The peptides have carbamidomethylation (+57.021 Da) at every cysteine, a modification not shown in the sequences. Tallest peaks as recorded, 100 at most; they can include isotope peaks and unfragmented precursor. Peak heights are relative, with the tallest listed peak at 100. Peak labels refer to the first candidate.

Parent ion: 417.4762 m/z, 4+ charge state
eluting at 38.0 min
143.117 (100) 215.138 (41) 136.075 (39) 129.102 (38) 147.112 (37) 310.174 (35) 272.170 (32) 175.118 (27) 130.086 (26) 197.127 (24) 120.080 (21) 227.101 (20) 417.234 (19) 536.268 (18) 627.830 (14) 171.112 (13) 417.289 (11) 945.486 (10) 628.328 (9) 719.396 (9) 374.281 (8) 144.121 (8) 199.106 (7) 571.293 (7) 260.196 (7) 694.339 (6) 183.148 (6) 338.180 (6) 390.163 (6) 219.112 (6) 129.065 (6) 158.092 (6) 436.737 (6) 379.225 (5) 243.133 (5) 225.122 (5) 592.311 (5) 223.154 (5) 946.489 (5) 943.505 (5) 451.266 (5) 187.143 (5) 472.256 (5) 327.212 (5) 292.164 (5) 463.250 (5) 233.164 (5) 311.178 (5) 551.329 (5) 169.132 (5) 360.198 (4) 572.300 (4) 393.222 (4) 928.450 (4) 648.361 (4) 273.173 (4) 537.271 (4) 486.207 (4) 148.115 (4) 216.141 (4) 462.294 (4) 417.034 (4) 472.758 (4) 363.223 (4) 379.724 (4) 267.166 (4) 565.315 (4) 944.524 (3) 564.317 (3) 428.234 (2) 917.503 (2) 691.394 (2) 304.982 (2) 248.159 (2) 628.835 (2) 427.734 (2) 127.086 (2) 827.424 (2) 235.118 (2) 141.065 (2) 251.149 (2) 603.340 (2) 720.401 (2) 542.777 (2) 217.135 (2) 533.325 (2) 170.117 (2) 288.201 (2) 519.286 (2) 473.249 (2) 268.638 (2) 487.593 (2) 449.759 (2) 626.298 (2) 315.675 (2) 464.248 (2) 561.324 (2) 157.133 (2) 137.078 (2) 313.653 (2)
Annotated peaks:
147.112 y1 +K
310.174 y2 +Y
536.268 y4 +PE
268.638 y4^2
694.339 y6 +SA
928.450 y8 +PH
542.777 y9^2 +R
592.311 y10^2 +V
627.830 y11^2 +A
171.112 b2 +GI
129.102 y1-18
130.086 y1-17
292.164 y2-18
143.117 a2
327.212 AVR internal
390.163 PEY internal
136.075 imm(Y)
137.078 imm(Y) iso1
144.121 a2 iso1
148.115 y1 iso1
311.178 y2 iso1
537.271 y4 iso1
628.328 y11^2 iso1
628.835 y11^2 iso2
Likeliest peptide: GIELAVRPHSAPEYK
Conf.: 99%
Modifications: none | Chemical formula: C75H119N21O22 | Calculated monoisotopic mass: 1665.8839 Da | Share of listed intensity explained: 46% | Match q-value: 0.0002 | Source protein: Zinc phosphodiesterase ELAC protein 2 (Elac2, Q80Y81) | Protein positions: 152-166 | Observed mass: 1665.876 Da | Order not fixed by the main ion series: G1-I2, E3-L4, P8-H9, S10-A11, P12-E13

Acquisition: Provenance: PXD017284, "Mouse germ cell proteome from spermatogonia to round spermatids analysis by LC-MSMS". Taxon: Mus musculus. Recorded for this sample: material: male germ cells; fraction: fraction 3. enzyme=trypsin. Data were collected with HCD fragmentation on Q Exactive HF.